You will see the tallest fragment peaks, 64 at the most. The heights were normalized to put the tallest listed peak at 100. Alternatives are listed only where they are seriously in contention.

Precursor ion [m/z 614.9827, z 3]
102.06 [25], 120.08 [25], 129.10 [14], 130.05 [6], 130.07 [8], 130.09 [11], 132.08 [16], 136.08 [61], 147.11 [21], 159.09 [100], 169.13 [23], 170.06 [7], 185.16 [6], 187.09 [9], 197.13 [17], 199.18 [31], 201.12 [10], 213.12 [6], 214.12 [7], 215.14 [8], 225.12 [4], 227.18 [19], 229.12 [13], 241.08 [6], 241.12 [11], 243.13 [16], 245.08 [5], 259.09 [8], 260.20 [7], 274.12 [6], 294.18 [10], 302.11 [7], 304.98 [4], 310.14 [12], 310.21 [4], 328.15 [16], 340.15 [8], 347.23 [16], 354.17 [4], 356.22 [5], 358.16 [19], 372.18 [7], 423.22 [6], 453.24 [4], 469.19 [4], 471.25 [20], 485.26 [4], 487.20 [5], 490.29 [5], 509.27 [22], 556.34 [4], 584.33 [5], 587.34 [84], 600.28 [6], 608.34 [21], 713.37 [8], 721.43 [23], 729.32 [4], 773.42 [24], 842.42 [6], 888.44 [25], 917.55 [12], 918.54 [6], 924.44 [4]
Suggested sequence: LLEDLEELDWPE[+14.0157]SIK [90%]
Modifications: methylation on E12; Precursor error: -1.9 ppm; Protein match: Leucine--tRNA ligase (leuS, P36430); Organism: Bacillus subtilis
Interpreted peaks:
102.06	E immonium
129.10	y1-H2O
130.09	y1-NH3
147.11	y1
159.09	W immonium
199.18	a2
201.12	internal-SI
213.12	internal-PE[+14.0157]-CO
215.14	internal-LE-CO
225.12	internal-LE-H2O
227.18	b2
229.12	internal-DL
241.08	internal-EE-H2O
241.12	internal-PE[+14.0157]
243.13	internal-LE
245.08	internal-ED
259.09	internal-EE
260.20	y2
274.12	internal-DW-CO
294.18	y5²⁺
302.11	internal-DW
310.14	internal-PE[+14.0157]S-H2O
328.15	internal-PE[+14.0157]S
340.15	internal-LED-H2O
347.23	y3
354.17	internal-LEE-H2O
356.22	b3
358.16	internal-LED
372.18	internal-LEE
453.24	b4-H2O
471.25	b4
485.26	internal-LEEL
487.20	internal-EDLE
490.29	y4
556.34	a5
584.33	b5
587.34	y5
713.37	b6
773.42	y6
842.42	b7
888.44	y7

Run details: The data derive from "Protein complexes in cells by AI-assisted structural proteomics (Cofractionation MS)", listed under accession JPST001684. This sample is of Bacillus subtilis subsp. subtilis str. 168 origin. Sample conditions: strain: 168. Protease: trypsin. For these measurements the instrument was Q Exactive.